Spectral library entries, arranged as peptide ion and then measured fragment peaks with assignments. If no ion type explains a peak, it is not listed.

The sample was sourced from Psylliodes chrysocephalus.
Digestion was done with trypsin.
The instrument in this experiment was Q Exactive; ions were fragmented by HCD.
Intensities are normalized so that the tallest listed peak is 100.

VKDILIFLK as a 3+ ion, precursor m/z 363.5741
84.081|18 <immonium K-NH3>
86.097|100 <immonium L/I>
120.081|31 <immonium F>
129.102|23 <y(1)-H2O>
130.086|13 <y(1)-NH3>
147.113|29 <y(1)>
228.171|3 <b(2)>
242.187|2 <y(2)-H2O>
260.197|20 <y(2)>
260.677|4 <y(4) 2+>
342.201|8 <int DIL>
343.198|7 <b(3)>
357.214|3 <int KDI>
407.265|25 <y(3)>
456.281|11 <b(4)>
520.350|17 <y(4)>
569.368|7 <b(5)>
Confidence: 99%